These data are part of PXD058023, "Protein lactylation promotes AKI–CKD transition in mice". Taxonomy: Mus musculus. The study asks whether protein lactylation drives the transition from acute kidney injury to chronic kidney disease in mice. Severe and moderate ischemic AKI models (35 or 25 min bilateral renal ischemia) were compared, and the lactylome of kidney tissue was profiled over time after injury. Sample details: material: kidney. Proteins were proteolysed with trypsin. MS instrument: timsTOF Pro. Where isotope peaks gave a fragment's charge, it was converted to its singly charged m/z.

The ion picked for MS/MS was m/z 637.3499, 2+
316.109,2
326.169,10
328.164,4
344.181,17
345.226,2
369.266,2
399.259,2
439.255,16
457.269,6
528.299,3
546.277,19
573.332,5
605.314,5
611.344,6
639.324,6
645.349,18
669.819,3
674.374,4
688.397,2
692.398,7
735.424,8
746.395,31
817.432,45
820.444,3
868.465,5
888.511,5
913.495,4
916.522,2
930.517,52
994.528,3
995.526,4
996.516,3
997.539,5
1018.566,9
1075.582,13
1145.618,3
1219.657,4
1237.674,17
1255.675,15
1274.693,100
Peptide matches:
#1 EK(+86.04)LATVNWAR [90%]
Modifications: hydroxyisobutyrylation on K2; Explained intensity: 49%; Bond coverage: 5 of 9; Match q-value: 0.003
Fragment matches:
mz,ion
930.517,y8
817.432,y7
746.395,y6
546.277,y4
645.349,y5
344.181,b2
439.255,b3-H2O
326.169,b2-H2O
611.344,b5-H2O
457.269,b3
913.495,y8-NH3
528.299,b4
399.259,K(+86.04)LA internal